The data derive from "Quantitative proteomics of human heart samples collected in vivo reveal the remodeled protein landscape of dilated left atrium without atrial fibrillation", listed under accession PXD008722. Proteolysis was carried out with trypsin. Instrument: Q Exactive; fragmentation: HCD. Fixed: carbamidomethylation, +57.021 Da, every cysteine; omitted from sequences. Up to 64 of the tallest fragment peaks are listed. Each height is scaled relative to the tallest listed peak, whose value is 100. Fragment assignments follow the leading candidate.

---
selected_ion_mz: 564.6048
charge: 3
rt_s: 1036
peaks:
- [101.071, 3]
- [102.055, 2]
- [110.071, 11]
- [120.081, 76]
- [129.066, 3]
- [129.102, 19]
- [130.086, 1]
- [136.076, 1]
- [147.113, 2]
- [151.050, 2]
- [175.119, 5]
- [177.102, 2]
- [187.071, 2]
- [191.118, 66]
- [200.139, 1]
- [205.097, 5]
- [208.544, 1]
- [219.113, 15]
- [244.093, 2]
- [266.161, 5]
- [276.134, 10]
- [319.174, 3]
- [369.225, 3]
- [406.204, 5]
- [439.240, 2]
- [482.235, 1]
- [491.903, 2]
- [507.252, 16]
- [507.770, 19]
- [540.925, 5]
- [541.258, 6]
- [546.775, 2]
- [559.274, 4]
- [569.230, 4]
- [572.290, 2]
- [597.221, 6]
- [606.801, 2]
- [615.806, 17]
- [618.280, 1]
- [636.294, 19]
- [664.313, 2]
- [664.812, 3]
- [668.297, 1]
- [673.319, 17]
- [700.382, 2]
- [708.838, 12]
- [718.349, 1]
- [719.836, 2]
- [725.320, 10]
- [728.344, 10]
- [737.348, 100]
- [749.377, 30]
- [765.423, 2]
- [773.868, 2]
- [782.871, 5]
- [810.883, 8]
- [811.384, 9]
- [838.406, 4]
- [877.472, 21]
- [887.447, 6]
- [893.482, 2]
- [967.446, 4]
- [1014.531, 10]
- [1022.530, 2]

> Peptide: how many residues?
Peptide length = 16 residues.

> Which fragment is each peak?
| m/z | ion |
|---|---|
| 175.119 | y1 |
| 319.174 | y3 |
| 406.204 | y4 |
| 507.252 | y5 |
| 636.294 | y6 |
| 749.377 | y7 |
| 877.472 | y8 |
| 439.240 | y8^2+ |
| 1014.531 | y9 |
| 507.770 | y9^2+ |
| 572.290 | y10^2+ |
| 615.806 | y11^2+ |
| 673.319 | y12^2+ |
| 708.838 | y13^2+ |
| 737.348 | y14^2+ |
| 491.903 | y14^3+ |
| 810.883 | y15^2+ |
| 540.925 | y15^3+ |
| 219.113 | b2 |
| 276.134 | b3 |
| 618.280 | y6-H2O |
| 606.801 | y11-H2O^2+ |
| 664.313 | y12-H2O^2+ |
| 664.812 | y12-NH3^2+ |
| 728.344 | y14-H2O^2+ |
| 191.118 | a2 |
| 101.071 | internal GA-CO |
| 129.066 | internal GA |
| 177.102 | internal FG-CO |
| 187.071 | internal AD |
| 205.097 | internal FG |
| 244.093 | internal GAD |
| 266.161 | internal HK |
| 482.235 | internal SEHK |
| 102.055 | imm E |
| 110.071 | imm H |
| 120.081 | imm F |
| 541.258 | y15^3+ isotope |
| 811.384 | y15^2+ isotope |

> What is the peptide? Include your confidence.
AFGADSEHKLETSSGR
Assignment confidence: confident